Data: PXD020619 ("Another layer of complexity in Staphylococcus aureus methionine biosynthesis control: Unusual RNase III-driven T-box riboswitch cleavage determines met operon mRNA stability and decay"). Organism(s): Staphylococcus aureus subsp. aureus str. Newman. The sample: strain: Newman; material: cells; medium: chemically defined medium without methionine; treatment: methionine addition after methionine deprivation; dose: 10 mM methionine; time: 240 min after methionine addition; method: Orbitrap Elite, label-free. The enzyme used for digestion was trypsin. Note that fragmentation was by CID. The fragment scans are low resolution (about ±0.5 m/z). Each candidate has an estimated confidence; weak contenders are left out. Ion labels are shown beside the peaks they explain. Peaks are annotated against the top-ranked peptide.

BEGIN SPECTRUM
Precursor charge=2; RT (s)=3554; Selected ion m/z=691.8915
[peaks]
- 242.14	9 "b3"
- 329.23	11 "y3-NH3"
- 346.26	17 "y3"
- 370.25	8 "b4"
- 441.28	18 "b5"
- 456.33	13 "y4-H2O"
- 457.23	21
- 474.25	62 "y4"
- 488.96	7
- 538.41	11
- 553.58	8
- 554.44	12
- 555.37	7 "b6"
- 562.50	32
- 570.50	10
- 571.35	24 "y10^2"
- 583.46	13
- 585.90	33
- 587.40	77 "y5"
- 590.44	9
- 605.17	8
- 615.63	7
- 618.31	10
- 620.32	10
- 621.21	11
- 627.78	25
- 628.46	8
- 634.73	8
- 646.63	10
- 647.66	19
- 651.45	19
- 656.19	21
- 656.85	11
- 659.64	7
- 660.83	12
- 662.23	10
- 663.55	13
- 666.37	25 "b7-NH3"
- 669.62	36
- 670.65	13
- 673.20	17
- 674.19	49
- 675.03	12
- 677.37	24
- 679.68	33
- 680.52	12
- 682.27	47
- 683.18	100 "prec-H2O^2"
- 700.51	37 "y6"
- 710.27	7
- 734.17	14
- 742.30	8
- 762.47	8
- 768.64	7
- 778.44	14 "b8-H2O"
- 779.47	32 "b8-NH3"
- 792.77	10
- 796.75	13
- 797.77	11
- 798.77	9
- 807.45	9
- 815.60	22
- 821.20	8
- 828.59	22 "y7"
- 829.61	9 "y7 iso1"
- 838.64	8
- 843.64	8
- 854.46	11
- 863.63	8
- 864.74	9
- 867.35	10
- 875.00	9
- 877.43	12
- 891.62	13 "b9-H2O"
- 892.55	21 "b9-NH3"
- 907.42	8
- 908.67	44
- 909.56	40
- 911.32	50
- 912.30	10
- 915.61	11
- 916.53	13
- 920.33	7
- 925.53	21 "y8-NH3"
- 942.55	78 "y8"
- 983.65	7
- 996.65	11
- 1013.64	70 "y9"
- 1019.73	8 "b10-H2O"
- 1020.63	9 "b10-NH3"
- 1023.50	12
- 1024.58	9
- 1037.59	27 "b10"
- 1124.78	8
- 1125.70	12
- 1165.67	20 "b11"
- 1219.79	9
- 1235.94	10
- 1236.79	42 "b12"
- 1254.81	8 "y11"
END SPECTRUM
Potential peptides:
  AGLQANQLLQQAK [very high]
PTMs: none; Mass error: +0.5 ppm; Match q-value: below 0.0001; Protein: Aminotransferase, class V (NWMN_1610, A0A0H3KDB3); Location: 37-49; Organism: Staphylococcus aureus; Order not fixed by the main ion series: A1-G2